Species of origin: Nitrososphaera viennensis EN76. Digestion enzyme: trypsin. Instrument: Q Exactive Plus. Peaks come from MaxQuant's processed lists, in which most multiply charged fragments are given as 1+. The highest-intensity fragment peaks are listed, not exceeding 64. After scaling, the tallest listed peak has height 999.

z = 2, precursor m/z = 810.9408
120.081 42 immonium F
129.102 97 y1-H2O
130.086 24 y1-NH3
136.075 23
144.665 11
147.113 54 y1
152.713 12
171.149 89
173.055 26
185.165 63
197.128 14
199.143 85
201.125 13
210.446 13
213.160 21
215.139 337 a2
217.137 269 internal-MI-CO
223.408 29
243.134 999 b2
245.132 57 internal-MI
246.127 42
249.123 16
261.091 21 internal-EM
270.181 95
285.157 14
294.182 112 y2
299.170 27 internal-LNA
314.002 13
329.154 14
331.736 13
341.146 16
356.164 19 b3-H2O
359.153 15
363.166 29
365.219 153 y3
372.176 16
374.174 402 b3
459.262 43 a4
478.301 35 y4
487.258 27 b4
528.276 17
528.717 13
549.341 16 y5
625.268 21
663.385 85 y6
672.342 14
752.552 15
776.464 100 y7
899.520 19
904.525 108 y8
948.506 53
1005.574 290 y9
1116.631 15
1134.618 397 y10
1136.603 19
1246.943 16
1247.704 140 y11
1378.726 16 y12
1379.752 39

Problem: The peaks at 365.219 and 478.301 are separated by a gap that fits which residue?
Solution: Subtraction gives 113.082, which matches the residue mass of leucine or isoleucine (L/I) (113.084).

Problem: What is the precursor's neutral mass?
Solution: Neutral mass = 2 × (m/z − 1.00728) = 1619.867 Da.

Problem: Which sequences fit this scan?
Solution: LEMIETQLNAIAFK (0.99)